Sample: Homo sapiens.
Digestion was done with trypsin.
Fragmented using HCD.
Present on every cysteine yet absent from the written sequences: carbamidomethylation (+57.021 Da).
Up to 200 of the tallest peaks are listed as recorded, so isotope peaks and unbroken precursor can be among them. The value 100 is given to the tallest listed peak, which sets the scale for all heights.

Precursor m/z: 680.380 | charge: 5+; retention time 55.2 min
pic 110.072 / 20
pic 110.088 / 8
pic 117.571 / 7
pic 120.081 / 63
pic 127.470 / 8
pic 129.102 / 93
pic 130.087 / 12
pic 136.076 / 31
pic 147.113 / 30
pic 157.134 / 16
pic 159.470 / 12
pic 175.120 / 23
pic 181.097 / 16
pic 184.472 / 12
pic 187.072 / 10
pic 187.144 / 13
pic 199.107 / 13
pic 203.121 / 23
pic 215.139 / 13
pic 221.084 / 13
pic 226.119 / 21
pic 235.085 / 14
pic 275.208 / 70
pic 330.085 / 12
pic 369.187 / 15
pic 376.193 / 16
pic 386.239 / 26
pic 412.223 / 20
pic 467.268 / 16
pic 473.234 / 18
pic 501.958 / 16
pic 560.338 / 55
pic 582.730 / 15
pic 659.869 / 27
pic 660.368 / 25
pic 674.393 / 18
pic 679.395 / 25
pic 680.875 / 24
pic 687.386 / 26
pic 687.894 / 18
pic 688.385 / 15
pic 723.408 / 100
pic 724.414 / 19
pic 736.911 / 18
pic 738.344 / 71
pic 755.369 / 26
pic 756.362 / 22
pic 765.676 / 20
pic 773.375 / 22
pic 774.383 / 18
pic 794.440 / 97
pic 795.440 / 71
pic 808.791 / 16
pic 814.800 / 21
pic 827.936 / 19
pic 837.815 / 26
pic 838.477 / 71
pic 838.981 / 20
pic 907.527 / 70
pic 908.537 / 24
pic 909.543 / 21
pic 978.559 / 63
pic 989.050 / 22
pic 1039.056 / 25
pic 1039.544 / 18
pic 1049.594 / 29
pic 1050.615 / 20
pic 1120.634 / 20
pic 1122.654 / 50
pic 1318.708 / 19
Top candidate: QATKDAGTIAGLNVLRIIN(+0.98)EPTAAAIAYGLDKK, probability 35%; or QATKDAGTIAGLN(+0.98)VLRIINEPTAAAIAYGLDKK, probability 30%; or QATKDAGTIAGLNVLRIINEPTAAAIAYGLDKK with an M+1 precursor, probability 20%
Protein match: Heat shock cognate 71 kDa protein (HSPA8, P11142); Location: 156-188; Species: Homo sapiens; Precursor neutral mass: 3396.864 Da
Peak identities, assuming the first:
723.408  y6
794.440  y7
129.102  y1-H2O
795.440  y7 M+1
907.527  y8
275.208  y2
978.559  y9
560.338  y5
136.076  immonium Y
147.113  y1
1049.594  y10
659.869  y13^2+
755.369  b8-H2O
660.368  y13^2+ M+1
908.537  y8 M+1
756.362  b8-NH3
773.375  b8
909.543  y8 M+2
412.223  b4-NH3
1120.634  y11
724.414  y6 M+1
774.383  b8 M+1
181.097  int PT-H2O
215.139  int TI
187.144  int TI-CO
199.107  int PT
130.087  y1-NH3
187.072  int DA